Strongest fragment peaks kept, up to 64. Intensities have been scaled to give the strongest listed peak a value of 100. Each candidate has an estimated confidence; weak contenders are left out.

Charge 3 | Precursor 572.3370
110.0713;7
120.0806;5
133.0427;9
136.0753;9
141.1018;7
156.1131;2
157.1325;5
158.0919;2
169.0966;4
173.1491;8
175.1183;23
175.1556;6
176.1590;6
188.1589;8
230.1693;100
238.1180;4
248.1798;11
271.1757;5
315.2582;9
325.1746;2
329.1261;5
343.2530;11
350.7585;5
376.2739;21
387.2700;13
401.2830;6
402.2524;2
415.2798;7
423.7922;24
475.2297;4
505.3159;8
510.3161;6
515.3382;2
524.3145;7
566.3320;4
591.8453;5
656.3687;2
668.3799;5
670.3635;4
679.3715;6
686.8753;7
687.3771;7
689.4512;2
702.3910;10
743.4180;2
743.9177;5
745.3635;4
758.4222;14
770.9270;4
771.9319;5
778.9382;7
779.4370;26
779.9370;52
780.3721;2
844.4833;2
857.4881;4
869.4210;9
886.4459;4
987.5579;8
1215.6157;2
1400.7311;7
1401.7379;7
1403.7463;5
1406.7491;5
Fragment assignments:
136.08 immonium Y
230.17 whole tag
315.26 a1
343.25 b1
350.76 b2++
376.27 y1
415.28 b3++
505.32 y2
524.31 b4++
566.33 p-H2O+++
668.38 y3
670.36 b6++
686.88 y6++
687.38 y6++ iso1
869.42 y4-NH3
886.45 y4
What it could be:
1. (tmt)-IK(tmt)EW(diox)YEK(tmt) - 0.90
PTMs: a TMT 6/10/11-plex tag on the N-terminus, a TMT 6/10/11-plex tag on K2, dioxidation on W4 and a TMT 6/10/11-plex tag on K7
Precursor error: -1.1 ppm
Share of listed intensity explained: 37%
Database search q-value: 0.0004
Neutral mass: 1713.989 Da
Residues whose order the peaks leave open: none

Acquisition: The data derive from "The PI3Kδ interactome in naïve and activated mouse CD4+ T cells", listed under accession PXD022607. The sample comes from Mus musculus. Conditions of this sample: material: CD4+ T cell blasts; extract: streptavidin affinity purification; mixed: p110δ-AviTag vs control pull-down, unstimulated vs TCR-stimulated. Protein cleavage by trypsin. Note that the data were acquired on Q Exactive Plus with HCD fragmentation.